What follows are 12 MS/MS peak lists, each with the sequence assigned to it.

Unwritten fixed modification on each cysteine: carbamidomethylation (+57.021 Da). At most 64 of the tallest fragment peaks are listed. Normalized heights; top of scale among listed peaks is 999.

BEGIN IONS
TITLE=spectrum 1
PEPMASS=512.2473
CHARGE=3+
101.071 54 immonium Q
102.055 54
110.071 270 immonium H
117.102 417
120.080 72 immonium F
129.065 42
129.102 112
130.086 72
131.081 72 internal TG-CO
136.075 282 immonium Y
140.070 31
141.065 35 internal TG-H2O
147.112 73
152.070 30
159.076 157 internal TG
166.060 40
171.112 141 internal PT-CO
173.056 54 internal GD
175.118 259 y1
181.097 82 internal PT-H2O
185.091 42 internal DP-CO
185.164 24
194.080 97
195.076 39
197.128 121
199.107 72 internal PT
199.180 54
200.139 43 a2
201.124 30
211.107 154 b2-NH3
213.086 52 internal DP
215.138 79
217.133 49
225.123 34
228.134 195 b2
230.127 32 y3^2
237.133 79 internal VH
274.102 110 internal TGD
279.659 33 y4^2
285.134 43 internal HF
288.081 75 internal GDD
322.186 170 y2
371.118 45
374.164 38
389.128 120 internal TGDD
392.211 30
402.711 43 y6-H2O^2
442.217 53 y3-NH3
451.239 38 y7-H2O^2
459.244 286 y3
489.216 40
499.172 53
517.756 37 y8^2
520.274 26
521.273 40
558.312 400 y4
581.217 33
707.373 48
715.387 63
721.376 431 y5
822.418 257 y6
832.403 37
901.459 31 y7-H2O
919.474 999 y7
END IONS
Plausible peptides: {"VQTGDDPTYVHFR": 0.99}
Modifications: none; Calculated monoisotopic mass: 1533.7212 Da; Protein: Pbp2 protein (DASC09_034850, A0AAV5QMH5); Precursor neutral mass: 1533.720 Da; Residues the ladder does not order: V1-Q2, T3-D5

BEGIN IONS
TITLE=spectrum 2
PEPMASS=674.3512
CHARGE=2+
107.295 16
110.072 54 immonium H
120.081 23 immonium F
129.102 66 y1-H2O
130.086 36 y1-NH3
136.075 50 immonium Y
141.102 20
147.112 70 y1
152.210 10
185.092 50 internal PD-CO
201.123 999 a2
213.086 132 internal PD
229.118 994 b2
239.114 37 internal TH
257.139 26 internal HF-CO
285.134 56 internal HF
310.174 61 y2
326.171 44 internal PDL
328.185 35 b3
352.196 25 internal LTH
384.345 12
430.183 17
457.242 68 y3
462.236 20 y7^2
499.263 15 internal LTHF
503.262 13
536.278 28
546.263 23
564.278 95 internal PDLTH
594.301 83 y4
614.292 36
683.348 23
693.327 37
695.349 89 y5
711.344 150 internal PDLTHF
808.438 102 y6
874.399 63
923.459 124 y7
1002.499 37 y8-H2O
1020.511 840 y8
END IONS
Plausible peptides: {"DLVPDLTHFYK": 0.99}
Modifications: none; Calculated monoisotopic mass: 1346.6871 Da; Protein: Succinate dehydrogenase [ubiquinone] iron-sulfur subunit, mitochondrial (DASC09_049150, A0AAV5QSM2); Precursor neutral mass: 1346.688 Da; Residues the ladder does not order: D1-L2

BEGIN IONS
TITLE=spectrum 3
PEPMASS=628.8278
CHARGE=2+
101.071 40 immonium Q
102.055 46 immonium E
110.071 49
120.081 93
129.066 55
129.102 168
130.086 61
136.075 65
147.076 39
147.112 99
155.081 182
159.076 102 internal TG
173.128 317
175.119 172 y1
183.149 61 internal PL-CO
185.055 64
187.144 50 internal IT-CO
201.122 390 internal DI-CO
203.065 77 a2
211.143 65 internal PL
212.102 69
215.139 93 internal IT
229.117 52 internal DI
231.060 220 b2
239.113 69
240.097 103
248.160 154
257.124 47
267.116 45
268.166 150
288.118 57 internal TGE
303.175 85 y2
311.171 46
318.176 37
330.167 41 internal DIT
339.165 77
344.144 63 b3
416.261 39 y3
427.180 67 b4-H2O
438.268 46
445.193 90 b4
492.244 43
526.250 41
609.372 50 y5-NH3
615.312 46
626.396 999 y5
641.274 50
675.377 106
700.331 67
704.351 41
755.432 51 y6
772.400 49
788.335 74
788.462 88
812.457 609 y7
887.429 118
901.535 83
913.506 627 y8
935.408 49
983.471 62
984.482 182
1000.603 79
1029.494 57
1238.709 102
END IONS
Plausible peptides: {"DDITGEPLIQR": 0.99}
Modifications: none; Calculated monoisotopic mass: 1255.6408 Da; Protein: Adenylate kinase (ADK1, A0AAV5QXF8); Precursor neutral mass: 1255.641 Da; Residues the ladder does not order: P7-L8

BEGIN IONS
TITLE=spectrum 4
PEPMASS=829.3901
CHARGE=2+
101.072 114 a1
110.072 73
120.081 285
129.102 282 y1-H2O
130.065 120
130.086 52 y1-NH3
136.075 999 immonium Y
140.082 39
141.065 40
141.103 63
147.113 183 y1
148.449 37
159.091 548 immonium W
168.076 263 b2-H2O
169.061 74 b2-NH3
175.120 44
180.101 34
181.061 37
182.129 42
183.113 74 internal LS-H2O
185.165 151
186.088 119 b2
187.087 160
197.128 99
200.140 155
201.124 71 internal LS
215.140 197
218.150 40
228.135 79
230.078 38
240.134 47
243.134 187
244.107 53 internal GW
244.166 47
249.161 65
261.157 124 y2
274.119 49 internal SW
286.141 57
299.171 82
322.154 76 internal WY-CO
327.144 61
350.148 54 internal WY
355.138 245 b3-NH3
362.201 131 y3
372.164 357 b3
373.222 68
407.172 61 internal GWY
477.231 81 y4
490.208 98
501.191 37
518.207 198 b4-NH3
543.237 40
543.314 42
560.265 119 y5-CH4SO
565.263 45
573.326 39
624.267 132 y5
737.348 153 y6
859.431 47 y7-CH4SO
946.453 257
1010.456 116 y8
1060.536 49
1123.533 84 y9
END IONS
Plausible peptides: {"QGWYLSWIM(+15.99)DTNK": 0.99}
Modifications: oxidation on M9; Calculated monoisotopic mass: 1656.7606 Da; Protein: Elongation factor 1 alpha-like protein (DASC09_038020, A0AAV5QNT6); Precursor neutral mass: 1656.766 Da; Residues the ladder does not order: Q1-G2, S6-W7

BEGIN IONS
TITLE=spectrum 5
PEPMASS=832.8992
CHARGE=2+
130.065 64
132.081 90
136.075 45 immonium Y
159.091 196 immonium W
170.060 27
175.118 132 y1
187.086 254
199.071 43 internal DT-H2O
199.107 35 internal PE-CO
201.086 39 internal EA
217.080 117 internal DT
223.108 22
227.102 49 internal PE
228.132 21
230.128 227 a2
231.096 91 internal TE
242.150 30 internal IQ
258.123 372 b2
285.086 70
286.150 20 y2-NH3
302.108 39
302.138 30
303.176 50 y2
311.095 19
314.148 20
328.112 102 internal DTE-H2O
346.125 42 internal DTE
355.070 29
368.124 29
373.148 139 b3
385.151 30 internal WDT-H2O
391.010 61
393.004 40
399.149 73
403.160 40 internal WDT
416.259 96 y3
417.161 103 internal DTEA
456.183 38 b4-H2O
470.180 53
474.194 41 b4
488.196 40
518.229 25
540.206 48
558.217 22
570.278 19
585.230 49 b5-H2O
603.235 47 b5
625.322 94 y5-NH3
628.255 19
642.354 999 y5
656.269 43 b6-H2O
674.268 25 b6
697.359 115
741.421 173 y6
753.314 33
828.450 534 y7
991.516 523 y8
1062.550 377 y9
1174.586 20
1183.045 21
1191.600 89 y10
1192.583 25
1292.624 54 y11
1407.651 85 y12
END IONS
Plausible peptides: {"AWDTEAYSVPEIQR": 0.99}
Modifications: none; Calculated monoisotopic mass: 1663.7842 Da; Protein: 3-isopropylmalate dehydrogenase (DASC09_000230, A0AAV5QES7); Precursor neutral mass: 1663.784 Da; Residues the ladder does not order: A1-W2, P10-E11

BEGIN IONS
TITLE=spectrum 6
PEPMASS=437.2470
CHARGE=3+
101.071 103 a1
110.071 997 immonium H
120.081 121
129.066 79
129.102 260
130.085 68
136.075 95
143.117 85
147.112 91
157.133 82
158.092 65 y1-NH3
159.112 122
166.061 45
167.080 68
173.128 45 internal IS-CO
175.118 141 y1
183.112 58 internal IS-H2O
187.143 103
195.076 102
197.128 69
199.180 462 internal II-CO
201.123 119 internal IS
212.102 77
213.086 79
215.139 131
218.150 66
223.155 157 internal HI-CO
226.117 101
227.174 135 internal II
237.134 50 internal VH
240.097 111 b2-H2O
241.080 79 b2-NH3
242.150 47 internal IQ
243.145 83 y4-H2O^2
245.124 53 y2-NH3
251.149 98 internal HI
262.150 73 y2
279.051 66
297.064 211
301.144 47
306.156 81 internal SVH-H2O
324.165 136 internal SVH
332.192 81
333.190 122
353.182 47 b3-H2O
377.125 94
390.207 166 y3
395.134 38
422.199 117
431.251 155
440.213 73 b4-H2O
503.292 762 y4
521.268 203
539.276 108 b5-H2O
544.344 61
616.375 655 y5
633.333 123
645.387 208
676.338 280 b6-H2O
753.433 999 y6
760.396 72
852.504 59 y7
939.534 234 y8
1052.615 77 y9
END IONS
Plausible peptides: {"QEISVHIIQSR": 0.99}
Modifications: none; Calculated monoisotopic mass: 1308.7150 Da; Protein: NADH:ubiquinone reductase (non-electrogenic) (DASC09_010990, A0AAV5QGC4); Precursor neutral mass: 1308.719 Da; Residues the ladder does not order: Q1-E2

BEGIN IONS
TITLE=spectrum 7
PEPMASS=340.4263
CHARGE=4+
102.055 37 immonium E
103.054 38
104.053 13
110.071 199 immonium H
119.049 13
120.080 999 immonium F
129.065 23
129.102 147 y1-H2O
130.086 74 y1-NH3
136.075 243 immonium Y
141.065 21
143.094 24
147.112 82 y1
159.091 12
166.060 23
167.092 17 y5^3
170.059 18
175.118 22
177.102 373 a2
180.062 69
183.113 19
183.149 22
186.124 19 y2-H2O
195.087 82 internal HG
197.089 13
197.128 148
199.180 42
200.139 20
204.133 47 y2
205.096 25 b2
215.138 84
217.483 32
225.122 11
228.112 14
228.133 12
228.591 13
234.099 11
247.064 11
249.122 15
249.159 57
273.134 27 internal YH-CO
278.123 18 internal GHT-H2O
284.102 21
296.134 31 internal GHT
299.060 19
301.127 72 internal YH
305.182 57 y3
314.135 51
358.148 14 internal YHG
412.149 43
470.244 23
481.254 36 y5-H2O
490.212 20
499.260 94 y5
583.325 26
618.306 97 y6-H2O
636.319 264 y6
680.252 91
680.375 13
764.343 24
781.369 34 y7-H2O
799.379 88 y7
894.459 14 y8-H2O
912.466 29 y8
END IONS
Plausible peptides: {"GFELLYHGHTGK": 0.99}
Modifications: none; Calculated monoisotopic mass: 1357.6779 Da; Protein: DNA-directed RNA polymerase subunit beta (I6ZVJ0); Precursor neutral mass: 1357.676 Da; Residues the ladder does not order: G1-F2, E3-L4, G8-H9

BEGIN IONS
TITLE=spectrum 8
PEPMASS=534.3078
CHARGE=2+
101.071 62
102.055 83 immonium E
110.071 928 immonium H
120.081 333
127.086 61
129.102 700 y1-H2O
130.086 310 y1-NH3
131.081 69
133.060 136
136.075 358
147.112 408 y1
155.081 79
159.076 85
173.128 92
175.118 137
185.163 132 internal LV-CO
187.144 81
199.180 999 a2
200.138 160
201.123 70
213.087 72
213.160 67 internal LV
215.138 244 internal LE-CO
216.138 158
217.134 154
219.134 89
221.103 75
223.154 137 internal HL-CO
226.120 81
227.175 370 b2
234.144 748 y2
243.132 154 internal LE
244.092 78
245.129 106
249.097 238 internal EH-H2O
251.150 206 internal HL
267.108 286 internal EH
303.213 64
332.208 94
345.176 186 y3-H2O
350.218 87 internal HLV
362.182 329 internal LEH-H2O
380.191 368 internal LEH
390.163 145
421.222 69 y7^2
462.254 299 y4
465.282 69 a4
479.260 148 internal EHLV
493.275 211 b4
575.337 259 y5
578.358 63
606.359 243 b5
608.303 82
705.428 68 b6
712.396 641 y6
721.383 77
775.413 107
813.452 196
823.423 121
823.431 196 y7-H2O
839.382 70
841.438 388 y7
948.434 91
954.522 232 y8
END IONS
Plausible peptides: {"LLEHLVESK": 0.99}
Modifications: none; Calculated monoisotopic mass: 1066.6023 Da; Protein: Cub1 protein (DASC09_050310, A0AAV5QSK2); Precursor neutral mass: 1066.601 Da; Residues the ladder does not order: none

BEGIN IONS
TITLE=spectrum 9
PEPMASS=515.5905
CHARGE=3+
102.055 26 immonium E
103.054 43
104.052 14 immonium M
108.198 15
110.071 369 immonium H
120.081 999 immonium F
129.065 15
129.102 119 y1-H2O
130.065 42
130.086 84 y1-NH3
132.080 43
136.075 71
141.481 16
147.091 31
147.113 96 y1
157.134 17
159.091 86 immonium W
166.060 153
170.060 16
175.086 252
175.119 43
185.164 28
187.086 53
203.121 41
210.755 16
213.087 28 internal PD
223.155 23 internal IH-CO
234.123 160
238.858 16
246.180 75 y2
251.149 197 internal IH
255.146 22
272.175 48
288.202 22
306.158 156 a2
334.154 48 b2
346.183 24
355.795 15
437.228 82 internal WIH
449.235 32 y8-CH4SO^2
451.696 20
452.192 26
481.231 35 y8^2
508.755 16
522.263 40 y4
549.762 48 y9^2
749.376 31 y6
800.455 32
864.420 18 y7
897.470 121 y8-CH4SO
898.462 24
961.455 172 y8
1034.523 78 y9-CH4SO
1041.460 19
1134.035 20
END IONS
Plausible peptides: {"FWIHPDNLM(+15.99)EVK": 0.98}
Modifications: oxidation on M9; Calculated monoisotopic mass: 1543.7493 Da; Protein: Vacuolar transporter chaperone (DASC09_056910, A0AAV5QTX1); Precursor neutral mass: 1543.750 Da; Residues the ladder does not order: F1-W2, N7-L8, M9-E10

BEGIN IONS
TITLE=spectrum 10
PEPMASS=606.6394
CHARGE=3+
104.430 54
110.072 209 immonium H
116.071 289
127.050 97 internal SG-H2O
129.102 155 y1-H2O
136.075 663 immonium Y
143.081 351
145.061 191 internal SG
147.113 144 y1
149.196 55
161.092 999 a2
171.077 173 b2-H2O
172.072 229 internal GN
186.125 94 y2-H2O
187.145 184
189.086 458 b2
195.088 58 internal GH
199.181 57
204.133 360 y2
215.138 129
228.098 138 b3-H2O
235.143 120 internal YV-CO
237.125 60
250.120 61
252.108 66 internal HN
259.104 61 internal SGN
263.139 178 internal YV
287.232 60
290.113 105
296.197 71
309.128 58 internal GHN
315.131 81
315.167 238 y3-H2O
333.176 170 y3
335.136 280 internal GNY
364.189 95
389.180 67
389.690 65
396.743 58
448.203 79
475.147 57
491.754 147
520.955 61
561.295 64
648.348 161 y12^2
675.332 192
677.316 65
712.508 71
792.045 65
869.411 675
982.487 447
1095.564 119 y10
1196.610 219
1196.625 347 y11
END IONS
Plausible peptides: {"TSGNYVTVIGHNLEEGK": 0.85, "TSGNYVTIVGHNLEEGK": 0.05}
The order of two neighbouring residues is in doubt.
Modifications: none; Calculated monoisotopic mass: 1816.8955 Da; Protein: Ribosomal 60S subunit protein L2B (DASC09_063810, A0AAV5QVW7); Precursor neutral mass: 1816.896 Da; Residues the ladder does not order: T1-S2, G3-Y5, V8-E14

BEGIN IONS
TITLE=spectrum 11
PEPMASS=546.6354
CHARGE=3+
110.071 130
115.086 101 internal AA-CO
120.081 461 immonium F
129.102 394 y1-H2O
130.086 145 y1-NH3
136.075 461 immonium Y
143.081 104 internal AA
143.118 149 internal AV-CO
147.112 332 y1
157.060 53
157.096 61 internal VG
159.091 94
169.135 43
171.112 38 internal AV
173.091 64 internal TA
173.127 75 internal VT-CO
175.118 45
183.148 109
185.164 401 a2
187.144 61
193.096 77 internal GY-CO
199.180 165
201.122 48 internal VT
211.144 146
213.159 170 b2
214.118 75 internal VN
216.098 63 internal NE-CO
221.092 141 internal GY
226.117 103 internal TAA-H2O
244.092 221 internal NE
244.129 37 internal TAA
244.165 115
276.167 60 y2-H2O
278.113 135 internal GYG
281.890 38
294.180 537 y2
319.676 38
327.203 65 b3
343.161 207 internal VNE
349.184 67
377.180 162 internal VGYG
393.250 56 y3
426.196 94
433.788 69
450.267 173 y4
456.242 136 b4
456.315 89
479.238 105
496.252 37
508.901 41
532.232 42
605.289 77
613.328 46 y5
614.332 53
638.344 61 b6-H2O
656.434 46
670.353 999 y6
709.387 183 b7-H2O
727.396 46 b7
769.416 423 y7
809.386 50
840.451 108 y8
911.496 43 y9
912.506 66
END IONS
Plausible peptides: {"IVNEVTAAAVGYGVFK": 0.99}
Modifications: none; Calculated monoisotopic mass: 1636.8825 Da; Protein: Adenyl-nucleotide exchange factor (DASC09_043090, A0AAV5QQF8); Precursor neutral mass: 1636.884 Da; Residues the ladder does not order: I1-V2, V5-A7

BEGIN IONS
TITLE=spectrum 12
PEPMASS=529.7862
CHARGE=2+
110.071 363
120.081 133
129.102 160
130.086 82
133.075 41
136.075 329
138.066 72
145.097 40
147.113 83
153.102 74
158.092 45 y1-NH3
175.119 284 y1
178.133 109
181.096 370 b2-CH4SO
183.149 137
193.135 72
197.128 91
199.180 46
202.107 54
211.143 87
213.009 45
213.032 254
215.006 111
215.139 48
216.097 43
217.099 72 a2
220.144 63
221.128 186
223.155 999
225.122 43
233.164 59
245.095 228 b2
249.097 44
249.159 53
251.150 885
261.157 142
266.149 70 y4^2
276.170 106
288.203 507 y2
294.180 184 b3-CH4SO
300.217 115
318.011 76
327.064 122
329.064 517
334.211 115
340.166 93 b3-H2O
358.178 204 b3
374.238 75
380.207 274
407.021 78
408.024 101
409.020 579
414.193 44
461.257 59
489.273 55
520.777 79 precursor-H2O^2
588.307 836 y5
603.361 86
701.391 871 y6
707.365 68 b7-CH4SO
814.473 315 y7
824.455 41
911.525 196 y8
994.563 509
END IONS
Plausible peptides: {"M(+15.99)PLLGNEIR": 0.99}
Modifications: oxidation on M1; Calculated monoisotopic mass: 1057.5590 Da; Protein: Guanine nucleotide exchange factor (DASC09_038700, A0AAV5QQH0); Precursor neutral mass: 1057.558 Da; Residues the ladder does not order: N6-E7

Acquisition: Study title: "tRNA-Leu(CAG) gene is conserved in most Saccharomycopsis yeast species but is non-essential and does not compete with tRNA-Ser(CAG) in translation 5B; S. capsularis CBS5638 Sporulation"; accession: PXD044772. The origin of the sample is Saccharomycopsis capsularis. Proteolysis: trypsin. The measurements were made on Q Exactive. Fragments with a clear isotope pattern were recalculated as singly charged ions.